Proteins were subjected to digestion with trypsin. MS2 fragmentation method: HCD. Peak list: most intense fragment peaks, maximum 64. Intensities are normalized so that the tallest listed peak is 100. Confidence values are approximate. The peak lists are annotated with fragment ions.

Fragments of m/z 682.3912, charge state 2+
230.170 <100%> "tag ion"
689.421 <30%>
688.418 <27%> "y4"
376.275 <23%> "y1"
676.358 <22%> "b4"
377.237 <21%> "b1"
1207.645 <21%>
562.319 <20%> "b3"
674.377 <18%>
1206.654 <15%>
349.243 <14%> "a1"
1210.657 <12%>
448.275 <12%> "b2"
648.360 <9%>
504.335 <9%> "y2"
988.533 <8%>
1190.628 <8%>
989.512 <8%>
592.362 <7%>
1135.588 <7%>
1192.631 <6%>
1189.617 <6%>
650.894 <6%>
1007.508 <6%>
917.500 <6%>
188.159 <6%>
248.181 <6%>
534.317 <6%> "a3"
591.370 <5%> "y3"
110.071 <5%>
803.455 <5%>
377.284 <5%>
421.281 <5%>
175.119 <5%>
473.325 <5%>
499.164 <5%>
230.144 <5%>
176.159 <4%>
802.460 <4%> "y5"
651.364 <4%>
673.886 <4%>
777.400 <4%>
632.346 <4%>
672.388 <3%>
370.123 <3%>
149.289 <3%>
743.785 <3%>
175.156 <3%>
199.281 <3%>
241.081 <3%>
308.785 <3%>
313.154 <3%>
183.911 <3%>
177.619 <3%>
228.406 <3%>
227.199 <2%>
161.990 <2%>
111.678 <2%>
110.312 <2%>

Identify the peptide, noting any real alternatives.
{"(+229.16)-FANNPSQK(+229.16)": "very strong, 99%"}

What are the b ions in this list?
b1, b2, b3 and b4.

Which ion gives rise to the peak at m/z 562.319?
Peak m/z 562.319 -> b3: the first 3 residues (FAN), charge 1+.

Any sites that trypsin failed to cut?
No, none.